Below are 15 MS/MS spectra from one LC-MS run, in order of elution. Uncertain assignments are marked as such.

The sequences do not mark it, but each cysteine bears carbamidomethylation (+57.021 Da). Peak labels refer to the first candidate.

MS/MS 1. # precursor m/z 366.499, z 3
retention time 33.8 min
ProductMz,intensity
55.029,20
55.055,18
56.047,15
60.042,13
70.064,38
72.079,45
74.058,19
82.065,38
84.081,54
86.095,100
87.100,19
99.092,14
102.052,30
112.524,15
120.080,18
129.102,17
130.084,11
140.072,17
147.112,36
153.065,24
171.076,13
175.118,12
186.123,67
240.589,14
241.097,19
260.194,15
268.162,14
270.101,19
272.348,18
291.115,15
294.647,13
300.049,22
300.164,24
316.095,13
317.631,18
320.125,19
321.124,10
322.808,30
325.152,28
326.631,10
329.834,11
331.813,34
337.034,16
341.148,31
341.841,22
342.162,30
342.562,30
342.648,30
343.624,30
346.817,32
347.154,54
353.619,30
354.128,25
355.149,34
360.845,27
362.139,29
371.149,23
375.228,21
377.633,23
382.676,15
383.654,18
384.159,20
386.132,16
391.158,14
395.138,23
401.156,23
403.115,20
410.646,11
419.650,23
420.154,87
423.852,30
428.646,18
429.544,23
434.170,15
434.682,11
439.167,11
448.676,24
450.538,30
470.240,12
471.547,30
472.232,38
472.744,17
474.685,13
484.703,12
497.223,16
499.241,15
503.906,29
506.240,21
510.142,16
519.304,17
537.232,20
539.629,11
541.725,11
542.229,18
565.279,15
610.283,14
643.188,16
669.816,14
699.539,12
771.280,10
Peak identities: immonium V at 72.079 | immonium K-NH3 at 84.081 | immonium L/I at 86.095 | immonium L/I M+1 at 87.100 | y1-H2O at 129.102 | y1-NH3 at 130.084 | y1 at 147.112 | a2 at 186.123 | y2 at 260.194 | y3 at 375.228 | y6-NH3++ at 377.633 | y7-NH3++ at 434.170 | y4-NH3 at 472.232 | y6 at 771.280
Best candidate: NVIDENDIK and a calcium ion in place of two protons (+37.947 Da), position not fixed by the fragments, 35% or something else, 65%

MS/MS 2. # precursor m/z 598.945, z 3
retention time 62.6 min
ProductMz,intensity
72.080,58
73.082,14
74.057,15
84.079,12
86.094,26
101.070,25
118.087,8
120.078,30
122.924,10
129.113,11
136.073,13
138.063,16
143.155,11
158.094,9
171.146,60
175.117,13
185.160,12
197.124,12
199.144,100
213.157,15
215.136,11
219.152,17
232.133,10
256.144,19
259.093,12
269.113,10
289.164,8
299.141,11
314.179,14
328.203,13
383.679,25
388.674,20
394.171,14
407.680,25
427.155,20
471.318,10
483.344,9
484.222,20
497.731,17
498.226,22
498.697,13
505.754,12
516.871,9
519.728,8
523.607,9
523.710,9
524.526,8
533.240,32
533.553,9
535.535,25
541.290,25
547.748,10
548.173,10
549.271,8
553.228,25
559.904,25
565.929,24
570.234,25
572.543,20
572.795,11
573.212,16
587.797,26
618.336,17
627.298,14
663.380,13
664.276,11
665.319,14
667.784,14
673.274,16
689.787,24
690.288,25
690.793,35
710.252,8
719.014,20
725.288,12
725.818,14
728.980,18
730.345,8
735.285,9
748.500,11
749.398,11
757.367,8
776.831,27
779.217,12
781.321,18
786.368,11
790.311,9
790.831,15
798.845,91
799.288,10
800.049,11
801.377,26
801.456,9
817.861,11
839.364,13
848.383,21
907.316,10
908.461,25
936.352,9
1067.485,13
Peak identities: immonium V at 72.080 | immonium Q at 101.070 | immonium F at 120.078 | immonium R at 129.113 | immonium Y at 136.073 | y1-NH3 at 158.094 | a2 at 171.146 | y1 at 175.117 | b2 at 199.144 | b3-H2O at 328.203 | y4-H2O at 549.271 | y12++ at 689.787 | y12++ M+1 at 690.288 | y12++ M+2 at 690.793 | y5 at 730.345 | y14++ at 798.845 | y6 at 801.377 | y15-H2O++ at 839.364 | y15++ at 848.383
Best candidate: VVFAPGNAAEAYYQTR and a calcium ion in place of two protons (+37.947 Da), position not fixed by the fragments, 35% or something else, 65%

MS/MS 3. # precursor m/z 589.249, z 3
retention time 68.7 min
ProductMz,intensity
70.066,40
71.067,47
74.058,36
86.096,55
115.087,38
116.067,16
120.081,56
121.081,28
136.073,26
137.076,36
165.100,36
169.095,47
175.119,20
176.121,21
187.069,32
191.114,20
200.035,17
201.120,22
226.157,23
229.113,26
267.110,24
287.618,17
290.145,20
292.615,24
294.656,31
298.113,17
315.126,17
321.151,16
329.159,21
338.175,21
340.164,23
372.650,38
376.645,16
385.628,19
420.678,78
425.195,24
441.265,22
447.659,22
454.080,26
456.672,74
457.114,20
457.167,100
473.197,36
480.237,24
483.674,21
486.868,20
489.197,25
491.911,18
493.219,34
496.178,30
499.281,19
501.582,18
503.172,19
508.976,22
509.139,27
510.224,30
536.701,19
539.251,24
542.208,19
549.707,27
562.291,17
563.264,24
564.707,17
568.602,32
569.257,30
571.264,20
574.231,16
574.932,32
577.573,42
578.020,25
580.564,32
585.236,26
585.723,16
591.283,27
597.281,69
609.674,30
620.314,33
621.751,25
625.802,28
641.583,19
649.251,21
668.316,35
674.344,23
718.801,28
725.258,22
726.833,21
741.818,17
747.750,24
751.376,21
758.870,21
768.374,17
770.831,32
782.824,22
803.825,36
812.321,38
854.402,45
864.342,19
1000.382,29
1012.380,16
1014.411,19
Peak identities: a2 at 115.087 | immonium F at 120.081 | immonium Y at 136.073 | y1 at 175.119 | b3 at 290.145 | y2-NH3 at 321.151 | int WAA at 329.159 | b8-H2O++ at 447.659 | b8++ at 456.672 | b9++ at 549.707 | b10++ at 585.236 | y5 at 597.281 | b12++ at 649.251 | y6 at 668.316 | y13-NH3++ at 803.825 | y13++ at 812.321 | y7 at 854.402
Best candidate: AAFFHQGDWAAGMYR, carrying a calcium ion in place of two protons (+37.947 Da) at an undetermined site, 90%

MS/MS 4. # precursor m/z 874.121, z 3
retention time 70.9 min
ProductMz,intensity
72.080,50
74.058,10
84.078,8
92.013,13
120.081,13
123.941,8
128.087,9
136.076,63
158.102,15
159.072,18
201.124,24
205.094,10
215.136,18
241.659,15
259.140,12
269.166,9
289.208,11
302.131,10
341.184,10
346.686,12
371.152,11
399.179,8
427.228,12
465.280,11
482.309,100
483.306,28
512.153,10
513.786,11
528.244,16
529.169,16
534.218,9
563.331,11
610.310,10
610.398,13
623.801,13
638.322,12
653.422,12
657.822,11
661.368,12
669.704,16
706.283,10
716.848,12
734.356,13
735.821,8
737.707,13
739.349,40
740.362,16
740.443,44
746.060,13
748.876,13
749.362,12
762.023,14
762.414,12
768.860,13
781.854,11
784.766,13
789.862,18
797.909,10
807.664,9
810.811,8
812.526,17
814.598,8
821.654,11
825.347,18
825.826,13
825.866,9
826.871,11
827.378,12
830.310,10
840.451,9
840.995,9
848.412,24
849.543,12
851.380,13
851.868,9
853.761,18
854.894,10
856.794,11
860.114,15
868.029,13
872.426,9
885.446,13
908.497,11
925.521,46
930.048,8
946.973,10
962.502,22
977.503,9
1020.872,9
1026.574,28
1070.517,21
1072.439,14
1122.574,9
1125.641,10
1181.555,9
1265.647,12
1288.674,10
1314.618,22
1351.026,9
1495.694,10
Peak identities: immonium V at 72.080 | immonium Y at 136.076 | y4++ at 241.659 | b3 at 302.131 | y4-NH3 at 465.280 | y4 at 482.309 | y9++ at 513.786 | int PDASY at 534.218 | y10++ at 563.331 | y5 at 653.422 | b13-H2O++ at 657.822 | int PIHIAE at 661.368 | b14-H2O++ at 739.349 | y6 at 740.443 | b7 at 762.414 | b16++ at 848.412 | y16-H2O++ at 885.446 | y8-NH3 at 908.497 | y8 at 925.521 | b9 at 962.502 | y18-H2O++ at 977.503 | y9 at 1026.574 | y10 at 1125.641 | b13-H2O at 1314.618 | b14 at 1495.694
Best candidate: SDVPIHIAEPDASYVTGQSK[Carbamyl]PPIR, 40% or something else, 60%

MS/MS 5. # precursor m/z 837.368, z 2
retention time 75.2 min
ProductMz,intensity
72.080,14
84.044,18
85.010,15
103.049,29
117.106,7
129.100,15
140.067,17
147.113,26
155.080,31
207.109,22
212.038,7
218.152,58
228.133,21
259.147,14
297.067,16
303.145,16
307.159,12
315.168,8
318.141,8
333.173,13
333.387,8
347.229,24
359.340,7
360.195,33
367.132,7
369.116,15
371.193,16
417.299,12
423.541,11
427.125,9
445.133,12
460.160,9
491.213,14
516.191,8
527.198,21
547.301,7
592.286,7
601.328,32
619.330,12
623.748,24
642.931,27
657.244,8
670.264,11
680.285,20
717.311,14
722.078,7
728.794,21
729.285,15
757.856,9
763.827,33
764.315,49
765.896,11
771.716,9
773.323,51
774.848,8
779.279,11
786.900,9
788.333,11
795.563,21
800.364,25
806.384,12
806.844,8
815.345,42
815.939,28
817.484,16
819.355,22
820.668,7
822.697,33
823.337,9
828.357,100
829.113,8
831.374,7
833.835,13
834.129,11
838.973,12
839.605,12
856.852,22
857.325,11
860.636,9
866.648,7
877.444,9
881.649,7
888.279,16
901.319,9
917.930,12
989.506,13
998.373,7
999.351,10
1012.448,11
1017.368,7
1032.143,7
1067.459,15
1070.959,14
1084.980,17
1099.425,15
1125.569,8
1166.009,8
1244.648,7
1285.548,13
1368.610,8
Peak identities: immonium E-H2O at 84.044 | y1-H2O at 129.100 | y1 at 147.113 | b2 at 155.080 | y2 at 218.152 | y3-H2O at 315.168 | b3 at 318.141 | y3 at 333.173 | parent-H2O++ at 828.357 | y9 at 989.506 | b9 at 998.373 | b10 at 1099.425 | y11 at 1285.548
Best candidate: GPYAEEAIETLEDAK + a calcium ion in place of two protons (+37.947 Da) (site open), 75% or something else, 25%

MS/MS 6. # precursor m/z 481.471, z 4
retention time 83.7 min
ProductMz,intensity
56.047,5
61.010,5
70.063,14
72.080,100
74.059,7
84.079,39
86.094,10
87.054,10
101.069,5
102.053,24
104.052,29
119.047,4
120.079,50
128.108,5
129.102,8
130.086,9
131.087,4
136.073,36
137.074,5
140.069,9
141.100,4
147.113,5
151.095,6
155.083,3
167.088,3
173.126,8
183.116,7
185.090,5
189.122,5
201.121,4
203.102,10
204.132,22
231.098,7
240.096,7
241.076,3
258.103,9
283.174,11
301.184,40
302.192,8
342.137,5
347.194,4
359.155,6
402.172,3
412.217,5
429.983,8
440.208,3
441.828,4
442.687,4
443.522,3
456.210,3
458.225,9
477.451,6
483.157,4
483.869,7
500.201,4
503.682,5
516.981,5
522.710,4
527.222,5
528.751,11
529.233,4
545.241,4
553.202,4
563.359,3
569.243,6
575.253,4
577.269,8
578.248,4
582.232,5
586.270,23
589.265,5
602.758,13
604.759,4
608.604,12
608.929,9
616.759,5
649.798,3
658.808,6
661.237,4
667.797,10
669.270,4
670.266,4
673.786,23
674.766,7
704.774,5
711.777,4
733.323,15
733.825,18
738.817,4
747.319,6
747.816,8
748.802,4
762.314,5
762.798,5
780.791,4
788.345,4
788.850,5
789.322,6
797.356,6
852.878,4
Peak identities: immonium P at 70.063 | immonium V at 72.080 | y1++ at 74.059 | immonium K-NH3 at 84.079 | immonium L/I at 86.094 | immonium N at 87.054 | immonium M at 104.052 | immonium F at 120.079 | y1-H2O at 129.102 | y1-NH3 at 130.086 | immonium Y at 136.073 | y1 at 147.113 | y3++ at 151.095 | a2 at 173.126 | b2-H2O at 183.116 | b2 at 201.121 | int TE-CO at 203.102 | y2 at 204.132 | int TE at 231.098 | y3-H2O at 283.174 | y3 at 301.184 | int TEQ at 359.155 | y4-H2O at 412.217 | b4-H2O at 440.208 | b4 at 458.225 | y10-H2O++ at 577.269 | y10++ at 586.270 | b5 at 589.265 | y11-H2O++ at 658.808 | y11++ at 667.797 | y12++ at 733.323 | y12++ M+1 at 733.825 | y13-H2O++ at 788.345 | y13-NH3++ at 788.850 | y13++ at 797.356 | y14-H2O++ at 852.878
Best candidate: VTEQMYDTLINFEPGK with a calcium ion in place of two protons (+37.947 Da) (unlocalised), 90%

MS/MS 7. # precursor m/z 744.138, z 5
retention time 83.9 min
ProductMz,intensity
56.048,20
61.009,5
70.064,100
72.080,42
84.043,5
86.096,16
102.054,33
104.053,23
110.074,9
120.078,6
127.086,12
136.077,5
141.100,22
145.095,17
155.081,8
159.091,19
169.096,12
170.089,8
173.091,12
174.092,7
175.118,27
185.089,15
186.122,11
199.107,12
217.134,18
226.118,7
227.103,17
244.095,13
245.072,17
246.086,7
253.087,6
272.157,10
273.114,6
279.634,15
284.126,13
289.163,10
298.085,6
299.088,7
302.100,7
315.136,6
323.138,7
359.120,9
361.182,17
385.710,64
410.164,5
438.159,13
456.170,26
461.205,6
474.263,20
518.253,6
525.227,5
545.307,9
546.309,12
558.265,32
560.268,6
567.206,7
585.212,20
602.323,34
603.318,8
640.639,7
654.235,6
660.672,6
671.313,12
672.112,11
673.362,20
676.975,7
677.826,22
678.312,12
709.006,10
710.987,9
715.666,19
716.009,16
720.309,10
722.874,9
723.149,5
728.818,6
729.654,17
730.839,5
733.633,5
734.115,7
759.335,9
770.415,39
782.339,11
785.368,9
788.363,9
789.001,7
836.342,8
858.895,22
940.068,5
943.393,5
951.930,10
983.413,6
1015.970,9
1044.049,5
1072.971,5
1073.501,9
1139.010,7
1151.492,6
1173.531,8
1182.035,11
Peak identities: immonium P at 70.064 | immonium V at 72.080 | immonium L/I at 86.096 | immonium E at 102.054 | immonium M at 104.053 | immonium H at 110.074 | int PA-CO at 141.100 | immonium W at 159.091 | int PA at 169.096 | y1 at 175.118 | a2 at 186.122 | int PE-CO at 199.107 | int PAG at 226.118 | int PE at 227.103 | y2-NH3 at 273.114 | b5++ at 284.126 | int GDE at 302.100 | int EGGD at 359.120 | y3 at 361.182 | y8++ at 385.710 | int PEGGD at 456.170 | y4 at 474.263 | y5 at 545.307 | int PEGGDE at 585.212 | y6 at 602.323 | b12++ at 671.313 | y7 at 673.362 | y14++ at 677.826 | b18+++ at 715.666 | b13-NH3++ at 720.309 | b13++ at 728.818 | b19+++ at 759.335 | y8 at 770.415 | b14++ at 785.368 | b20+++ at 788.363 | b15++ at 858.895 | b25+++ at 940.068 | b16++ at 951.930 | b17++ at 1015.970 | b18++ at 1072.971 | b20-NH3++ at 1173.531 | b20++ at 1182.035
Best candidate: NVTHN[Deamidated]GCGHILHDLFWQNMSPEGGDEPAGALADR, 65% or N[Deamidated]VTHNGCGHILHDLFWQNMSPEGGDEPAGALADR, 30%
The fragments leave the site open.

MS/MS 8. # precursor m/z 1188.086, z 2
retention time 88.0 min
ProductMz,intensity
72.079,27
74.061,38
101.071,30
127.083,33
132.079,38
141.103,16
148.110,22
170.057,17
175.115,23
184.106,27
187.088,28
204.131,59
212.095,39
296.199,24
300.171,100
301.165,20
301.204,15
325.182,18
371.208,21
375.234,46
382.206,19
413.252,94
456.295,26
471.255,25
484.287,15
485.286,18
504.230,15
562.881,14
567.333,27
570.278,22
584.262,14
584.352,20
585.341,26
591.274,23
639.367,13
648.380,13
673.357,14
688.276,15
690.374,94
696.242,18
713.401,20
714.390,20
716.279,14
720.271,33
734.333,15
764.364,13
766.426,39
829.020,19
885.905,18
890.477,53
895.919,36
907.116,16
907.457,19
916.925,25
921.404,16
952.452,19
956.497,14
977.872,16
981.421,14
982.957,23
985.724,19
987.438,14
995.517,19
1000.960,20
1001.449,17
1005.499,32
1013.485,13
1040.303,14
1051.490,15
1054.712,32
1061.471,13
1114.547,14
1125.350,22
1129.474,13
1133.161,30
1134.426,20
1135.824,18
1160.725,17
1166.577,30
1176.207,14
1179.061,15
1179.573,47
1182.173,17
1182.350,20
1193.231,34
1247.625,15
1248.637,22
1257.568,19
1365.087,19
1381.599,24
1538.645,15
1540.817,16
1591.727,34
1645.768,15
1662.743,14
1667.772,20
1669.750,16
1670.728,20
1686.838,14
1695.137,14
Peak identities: immonium Q at 101.071 | y2 at 204.131 | b2 at 300.171 | int WLA at 371.208 | y3 at 375.234 | b3 at 413.252 | a4 at 456.295 | b4 at 484.287 | b5-H2O at 567.333 | b5 at 585.341 | y6-NH3 at 673.357 | y6 at 690.374 | b6 at 713.401 | b7-H2O at 766.426 | y8 at 890.477 | y16++ at 895.919 | y9 at 1005.499 | b9 at 1013.485 | parent-H2O++ at 1179.061 | parent-NH3++ at 1179.573 | y11 at 1247.625 | y11 M+1 at 1248.637 | b11 at 1257.568 | y14 at 1591.727 | y15-NH3 at 1645.768 | y15 at 1662.743 | b15-H2O at 1667.772
Best candidate: LWLATQADNDEIDSLSDLK[Carbamyl]GK, 80% or LWLATQADNDEIDSLSDLKGK[Carbamyl], 10%
The fragments leave the site open.

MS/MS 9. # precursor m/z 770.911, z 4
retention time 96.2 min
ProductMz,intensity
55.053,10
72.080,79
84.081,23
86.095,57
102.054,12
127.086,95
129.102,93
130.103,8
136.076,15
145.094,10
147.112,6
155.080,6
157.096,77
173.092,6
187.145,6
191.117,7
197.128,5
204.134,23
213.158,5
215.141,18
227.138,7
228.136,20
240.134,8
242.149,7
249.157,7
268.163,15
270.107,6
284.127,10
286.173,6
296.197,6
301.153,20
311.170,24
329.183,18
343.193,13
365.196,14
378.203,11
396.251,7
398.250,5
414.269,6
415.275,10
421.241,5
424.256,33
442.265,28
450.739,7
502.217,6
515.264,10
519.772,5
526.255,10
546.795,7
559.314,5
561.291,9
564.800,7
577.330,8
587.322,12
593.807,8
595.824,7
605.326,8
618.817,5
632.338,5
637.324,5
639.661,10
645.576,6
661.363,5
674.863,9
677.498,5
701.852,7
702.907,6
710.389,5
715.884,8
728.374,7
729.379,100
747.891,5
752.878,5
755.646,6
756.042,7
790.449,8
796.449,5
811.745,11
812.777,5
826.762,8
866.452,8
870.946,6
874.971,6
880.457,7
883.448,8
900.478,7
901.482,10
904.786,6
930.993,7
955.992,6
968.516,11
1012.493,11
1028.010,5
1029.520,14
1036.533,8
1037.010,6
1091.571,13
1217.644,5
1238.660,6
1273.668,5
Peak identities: immonium V at 72.080 | immonium K-NH3 at 84.081 | immonium L/I at 86.095 | immonium E at 102.054 | a2 at 129.102 | immonium Y at 136.076 | y1 at 147.112 | int AT-H2O at 155.080 | b2 at 157.096 | int AT at 173.092 | int TL-CO at 187.145 | int TL-H2O at 197.128 | y2 at 204.134 | int IV at 213.158 | int TL at 215.141 | b3 at 228.136 | int EK[Carbamyl] at 301.153 | b4-H2O at 311.170 | b4 at 329.183 | y7++ at 365.196 | int TLY at 378.203 | a5 at 414.269 | b5-H2O at 424.256 | b5 at 442.265 | y8++ at 450.739 | y9++ at 515.264 | y5 at 561.291 | y10++ at 564.800 | a6 at 577.330 | b6-H2O at 587.322 | b6 at 605.326 | y7 at 729.379 | y24+++ at 880.457 | y8-NH3 at 883.448 | y8 at 900.478 | y9-NH3 at 1012.493 | y9 at 1029.520 | y23++ at 1238.660
Best candidate: GVATLYPETIHIVTLADTGVEK[Carbamyl]PADLEGK, 40% or something else, 60%

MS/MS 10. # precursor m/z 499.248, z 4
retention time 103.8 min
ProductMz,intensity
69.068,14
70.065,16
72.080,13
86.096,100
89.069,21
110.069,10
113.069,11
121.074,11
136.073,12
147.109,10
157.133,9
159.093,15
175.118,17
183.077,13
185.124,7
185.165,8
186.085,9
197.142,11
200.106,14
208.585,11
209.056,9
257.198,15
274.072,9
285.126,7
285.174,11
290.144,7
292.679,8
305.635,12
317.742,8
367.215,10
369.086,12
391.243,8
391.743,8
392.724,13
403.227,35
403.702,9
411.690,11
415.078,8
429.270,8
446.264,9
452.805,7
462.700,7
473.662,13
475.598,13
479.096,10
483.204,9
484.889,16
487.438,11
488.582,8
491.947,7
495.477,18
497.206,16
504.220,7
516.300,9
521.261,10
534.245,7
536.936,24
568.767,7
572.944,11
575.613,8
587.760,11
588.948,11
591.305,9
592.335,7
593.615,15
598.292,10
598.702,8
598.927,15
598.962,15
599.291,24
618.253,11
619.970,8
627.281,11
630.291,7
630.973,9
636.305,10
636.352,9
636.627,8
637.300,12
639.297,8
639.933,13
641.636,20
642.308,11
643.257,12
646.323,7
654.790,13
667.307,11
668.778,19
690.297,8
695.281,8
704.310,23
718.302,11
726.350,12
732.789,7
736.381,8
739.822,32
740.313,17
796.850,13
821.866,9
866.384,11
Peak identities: none
Best candidate: not identified

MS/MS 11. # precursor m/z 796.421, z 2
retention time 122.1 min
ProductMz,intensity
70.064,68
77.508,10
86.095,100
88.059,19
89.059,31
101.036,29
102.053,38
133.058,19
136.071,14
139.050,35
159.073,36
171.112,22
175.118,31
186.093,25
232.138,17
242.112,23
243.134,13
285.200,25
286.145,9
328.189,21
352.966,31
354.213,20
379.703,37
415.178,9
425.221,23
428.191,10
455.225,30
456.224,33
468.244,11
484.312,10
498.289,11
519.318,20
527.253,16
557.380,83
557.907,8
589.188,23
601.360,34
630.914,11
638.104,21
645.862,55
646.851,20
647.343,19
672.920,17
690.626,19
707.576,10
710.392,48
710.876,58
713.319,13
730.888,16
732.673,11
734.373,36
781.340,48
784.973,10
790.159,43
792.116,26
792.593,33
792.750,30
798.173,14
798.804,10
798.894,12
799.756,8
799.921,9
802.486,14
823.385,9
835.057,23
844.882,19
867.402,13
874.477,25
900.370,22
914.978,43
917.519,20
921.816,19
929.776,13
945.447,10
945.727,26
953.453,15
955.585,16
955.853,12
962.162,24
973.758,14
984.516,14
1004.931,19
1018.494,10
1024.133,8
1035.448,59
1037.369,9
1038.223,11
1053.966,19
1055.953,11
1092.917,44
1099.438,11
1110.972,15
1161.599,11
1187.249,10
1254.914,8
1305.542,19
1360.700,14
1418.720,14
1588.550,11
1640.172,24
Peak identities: immonium L/I at 86.095 | immonium E at 102.053 | y1 at 175.118 | y2 at 232.138 | y3-NH3 at 328.189 | b4 at 415.178 | y5 at 557.380 | y12++ at 645.862 | y13++ at 710.392 | y9 at 955.585 | b10 at 1035.448 | b13 at 1360.700
Best candidate: GDELAELLGDLVIGR and a sodium ion in place of a proton (+21.982 Da), position not fixed by the fragments, 90%

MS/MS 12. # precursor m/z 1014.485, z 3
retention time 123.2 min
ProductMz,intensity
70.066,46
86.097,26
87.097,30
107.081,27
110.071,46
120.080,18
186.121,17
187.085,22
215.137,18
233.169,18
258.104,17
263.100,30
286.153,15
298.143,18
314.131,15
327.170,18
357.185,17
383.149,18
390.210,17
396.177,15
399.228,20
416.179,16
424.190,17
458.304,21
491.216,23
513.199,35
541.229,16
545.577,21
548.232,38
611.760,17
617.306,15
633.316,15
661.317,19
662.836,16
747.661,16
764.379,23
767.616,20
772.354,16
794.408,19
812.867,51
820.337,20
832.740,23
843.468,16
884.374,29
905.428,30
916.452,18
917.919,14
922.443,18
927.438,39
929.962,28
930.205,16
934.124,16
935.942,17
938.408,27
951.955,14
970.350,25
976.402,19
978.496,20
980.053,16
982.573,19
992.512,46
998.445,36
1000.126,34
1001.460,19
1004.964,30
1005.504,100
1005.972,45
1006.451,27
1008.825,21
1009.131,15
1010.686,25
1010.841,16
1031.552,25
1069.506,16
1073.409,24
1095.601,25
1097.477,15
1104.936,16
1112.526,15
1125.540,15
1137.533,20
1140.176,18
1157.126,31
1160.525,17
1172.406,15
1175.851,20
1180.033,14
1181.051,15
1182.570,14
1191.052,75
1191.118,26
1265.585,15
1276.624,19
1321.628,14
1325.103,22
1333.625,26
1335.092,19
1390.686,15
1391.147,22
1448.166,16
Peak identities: immonium P at 70.066 | immonium L/I at 86.097 | immonium H at 110.071 | immonium F at 120.080 | b2 at 263.100 | y3-NH3 at 357.185 | b4 at 491.216 | b5 at 548.232 | b6 at 661.317 | y13++ at 764.379 | y7 at 843.468 | y9 at 1031.552 | y20++ at 1191.052 | y23-NH3++ at 1325.103 | y23++ at 1333.625 | y12 at 1390.686
Best candidate: DFLDGLPEALEEYHDMITSNEILQAR and a sodium ion in place of a proton (+21.982 Da), position not fixed by the fragments, 40% or something else, 60%

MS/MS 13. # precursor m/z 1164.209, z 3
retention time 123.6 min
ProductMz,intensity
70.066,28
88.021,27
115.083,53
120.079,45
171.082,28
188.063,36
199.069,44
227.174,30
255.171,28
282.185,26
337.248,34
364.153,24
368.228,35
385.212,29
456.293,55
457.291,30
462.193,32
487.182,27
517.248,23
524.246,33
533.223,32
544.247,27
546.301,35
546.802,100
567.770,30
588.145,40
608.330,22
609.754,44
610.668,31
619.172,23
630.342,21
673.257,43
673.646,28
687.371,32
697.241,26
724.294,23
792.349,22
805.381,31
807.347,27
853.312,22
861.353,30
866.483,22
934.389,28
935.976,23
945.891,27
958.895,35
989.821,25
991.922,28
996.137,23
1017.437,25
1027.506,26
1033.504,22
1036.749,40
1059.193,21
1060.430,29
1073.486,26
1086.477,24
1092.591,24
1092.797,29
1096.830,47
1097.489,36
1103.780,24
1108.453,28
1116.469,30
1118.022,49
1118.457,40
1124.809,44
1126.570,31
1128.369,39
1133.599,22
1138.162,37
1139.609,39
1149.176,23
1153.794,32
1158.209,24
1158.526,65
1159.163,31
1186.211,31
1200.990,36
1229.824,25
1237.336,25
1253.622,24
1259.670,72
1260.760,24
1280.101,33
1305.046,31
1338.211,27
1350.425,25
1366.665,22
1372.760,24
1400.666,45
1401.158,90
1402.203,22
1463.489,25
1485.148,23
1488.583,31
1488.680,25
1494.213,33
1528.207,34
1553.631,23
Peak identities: immonium P at 70.066 | y3-NH3 at 368.228 | y7++ at 385.212 | y4 at 456.293 | b5-H2O at 487.182 | y10++ at 546.301 | y12++ at 630.342 | b6-H2O at 673.257 | y8 at 866.483 | parent-H2O+++ at 1158.209 | parent-NH3+++ at 1158.526 | b10 at 1237.336 | y12 at 1259.670 | b11 at 1350.425 | y13 at 1372.760 | y25++ at 1400.666 | y25++ M+1 at 1401.158 | y27-H2O++ at 1528.207
Best candidate: SDNTSWYDDDILLEALNDLPAPQPPTDAPLR, carrying a calcium ion in place of two protons (+37.947 Da) at an undetermined site, 40% or something else, 60%

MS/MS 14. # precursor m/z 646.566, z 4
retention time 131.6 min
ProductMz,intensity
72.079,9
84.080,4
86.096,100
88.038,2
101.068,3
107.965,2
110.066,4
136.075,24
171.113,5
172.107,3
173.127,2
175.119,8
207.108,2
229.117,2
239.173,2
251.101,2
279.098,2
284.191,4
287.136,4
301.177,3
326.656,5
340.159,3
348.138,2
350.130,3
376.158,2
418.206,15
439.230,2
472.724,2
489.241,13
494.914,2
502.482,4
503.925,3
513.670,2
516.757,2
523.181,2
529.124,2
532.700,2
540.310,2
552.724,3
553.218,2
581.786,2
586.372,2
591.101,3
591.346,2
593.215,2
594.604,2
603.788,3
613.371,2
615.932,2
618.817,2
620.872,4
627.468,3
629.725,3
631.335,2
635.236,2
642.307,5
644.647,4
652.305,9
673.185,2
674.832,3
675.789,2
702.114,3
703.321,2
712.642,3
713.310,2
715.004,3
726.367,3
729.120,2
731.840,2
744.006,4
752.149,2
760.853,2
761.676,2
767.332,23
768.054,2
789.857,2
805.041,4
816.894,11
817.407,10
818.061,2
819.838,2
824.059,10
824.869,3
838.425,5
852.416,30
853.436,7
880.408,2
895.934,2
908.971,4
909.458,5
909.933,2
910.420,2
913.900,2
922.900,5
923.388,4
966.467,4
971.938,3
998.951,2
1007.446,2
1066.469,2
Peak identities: immonium V at 72.079 | immonium L/I at 86.096 | immonium Y at 136.075 | b2 at 171.113 | y1 at 175.119 | int ID at 229.117 | int DY-CO at 251.101 | int DY at 279.098 | b3 at 284.191 | y2-NH3 at 287.136 | y5++ at 326.656 | y3 at 418.206 | y4 at 489.241 | parent-NH3++++ at 642.307 | y5 at 652.305 | y6 at 767.332 | y7 at 880.408 | y17-NH3++ at 913.900 | y18++ at 971.938 | y19-NH3++ at 998.951 | y19++ at 1007.446 | y9 at 1066.469
Best candidate: IGIASQAVGLAQAALDDAIDYANER plus a calcium ion in place of two protons (+37.947 Da), site not determined, 40% or something else, 60%

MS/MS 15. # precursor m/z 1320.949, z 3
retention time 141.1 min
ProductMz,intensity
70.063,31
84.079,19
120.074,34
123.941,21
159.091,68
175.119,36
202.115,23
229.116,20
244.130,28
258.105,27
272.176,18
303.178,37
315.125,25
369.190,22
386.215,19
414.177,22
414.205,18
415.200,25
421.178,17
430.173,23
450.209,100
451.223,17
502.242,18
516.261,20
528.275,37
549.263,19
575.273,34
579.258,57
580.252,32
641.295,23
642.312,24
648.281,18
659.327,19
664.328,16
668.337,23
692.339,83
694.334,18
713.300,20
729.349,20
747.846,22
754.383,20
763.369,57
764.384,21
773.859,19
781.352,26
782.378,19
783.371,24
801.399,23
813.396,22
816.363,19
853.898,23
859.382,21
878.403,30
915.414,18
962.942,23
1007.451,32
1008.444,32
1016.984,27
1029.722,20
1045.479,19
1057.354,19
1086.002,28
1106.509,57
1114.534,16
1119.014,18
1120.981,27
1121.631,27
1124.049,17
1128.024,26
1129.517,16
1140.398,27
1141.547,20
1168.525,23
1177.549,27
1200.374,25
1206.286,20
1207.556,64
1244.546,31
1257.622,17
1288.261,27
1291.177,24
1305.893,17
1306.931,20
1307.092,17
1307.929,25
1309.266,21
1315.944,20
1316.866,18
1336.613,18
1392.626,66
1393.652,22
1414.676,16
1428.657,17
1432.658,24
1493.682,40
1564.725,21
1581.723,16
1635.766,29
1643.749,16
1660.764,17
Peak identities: none
Best candidate: no reliable match

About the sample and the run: Source species: Haloferax mediterranei ATCC 33500. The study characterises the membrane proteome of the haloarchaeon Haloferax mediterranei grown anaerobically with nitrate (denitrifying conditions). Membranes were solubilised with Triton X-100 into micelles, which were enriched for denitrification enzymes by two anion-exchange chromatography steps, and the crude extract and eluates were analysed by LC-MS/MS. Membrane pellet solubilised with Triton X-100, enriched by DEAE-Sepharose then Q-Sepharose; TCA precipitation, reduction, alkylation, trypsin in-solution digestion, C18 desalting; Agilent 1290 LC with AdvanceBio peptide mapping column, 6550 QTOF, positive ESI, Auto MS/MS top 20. Proteins were cut into peptides with trypsin. Peptides were fragmented with CID.